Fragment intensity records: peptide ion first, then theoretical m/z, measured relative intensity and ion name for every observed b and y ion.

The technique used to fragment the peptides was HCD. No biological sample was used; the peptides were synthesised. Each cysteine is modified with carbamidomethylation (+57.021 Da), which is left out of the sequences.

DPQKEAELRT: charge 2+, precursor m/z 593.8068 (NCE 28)
[213.087, 2] (b(2)+)
[276.167, 2] (y(2)+)
[341.146, 3] (b(3)+)
[389.251, 7] (y(3)+)
[423.738, 2] (y(7)++)
[469.241, 2] (b(4)+)
[487.767, 6] (y(8)++)
[518.293, 2] (y(4)+)
[534.278, 5] (b(9)++)
[536.293, 100] (y(9)++)
[589.330, 6] (y(5)+)
[598.283, 2] (b(5)+)
[718.373, 9] (y(6)+)
[798.363, 1] (b(7)+)
[846.468, 7] (y(7)+)
[974.527, 2] (y(8)+)

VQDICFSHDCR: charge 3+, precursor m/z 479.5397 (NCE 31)
[175.119, 10] (y(1)+)
[228.134, 22] (b(2)+)
[294.121, 10] (y(4)++)
[335.150, 100] (y(2)+)
[337.637, 10] (y(5)++)
[343.161, 5] (b(3)+)
[411.172, 13] (y(6)++)
[450.177, 22] (y(3)+)
[491.187, 75] (y(7)++)
[547.729, 19] (y(8)++)
[587.235, 33] (y(4)+)
[605.242, 33] (y(9)++)
[669.272, 5] (y(10)++)
[674.267, 72] (y(5)+)
[821.336, 62] (y(6)+)
[981.367, 60] (y(7)+)
[1094.451, 7] (y(8)+)
[1209.478, 2] (y(9)+)

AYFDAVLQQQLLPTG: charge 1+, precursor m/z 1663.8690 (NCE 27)
[274.140, 25] (y(3)+)
[568.240, 32] (b(5)+)
[667.309, 83] (b(6)+)
[756.425, 26] (y(7)+)
[780.393, 56] (b(7)+)
[908.451, 48] (b(8)+)
[1036.510, 66] (b(9)+)
[1164.568, 52] (b(10)+)
[1277.652, 100] (b(11)+)
[1390.737, 29] (b(12)+)

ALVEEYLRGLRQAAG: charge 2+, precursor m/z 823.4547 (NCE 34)
[147.076, 7] (y(2)+)
[185.128, 100] (b(2)+)
[218.114, 2] (y(3)+)
[284.197, 32] (b(3)+)
[346.172, 4] (y(4)+)
[413.239, 14] (b(4)+)
[414.744, 4] (y(8)++)
[471.286, 4] (y(9)++)
[502.273, 12] (y(5)+)
[542.282, 13] (b(5)+)
[552.817, 57] (y(10)++)
[615.357, 7] (y(6)+)
[617.339, 60] (y(11)++)
[650.872, 42] (b(11)++)
[672.379, 58] (y(7)+)
[681.860, 6] (y(12)++)
[705.345, 7] (b(6)+)
[714.902, 13] (b(12)++)
[731.394, 13] (y(13)++)
[750.420, 11] (b(13)++)
[785.939, 14] (b(14)++)
[787.936, 8] (y(14)++)
[818.429, 3] (b(7)+)
[828.480, 4] (y(8)+)
[941.564, 4] (y(9)+)
[974.531, 16] (b(8)+)
[1031.552, 4] (b(9)+)
[1144.636, 7] (b(10)+)
[1300.737, 3] (b(11)+)
[1362.712, 5] (y(12)+)

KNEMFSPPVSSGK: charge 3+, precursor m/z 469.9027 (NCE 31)
[147.113, 9] (y(1)+)
[204.134, 8] (y(2)+)
[243.145, 4] (b(2)+)
[287.663, 14] (y(6)++)
[291.166, 10] (y(3)+)
[336.190, 70] (y(7)++)
[369.168, 4] (b(6)++)
[372.188, 7] (b(3)+)
[378.198, 28] (y(4)+)
[477.267, 15] (y(5)+)
[503.228, 21] (b(4)+)
[574.320, 100] (y(6)+)
[650.297, 22] (b(5)+)
[671.372, 53] (y(7)+)
[737.329, 23] (b(6)+)
[758.404, 7] (y(8)+)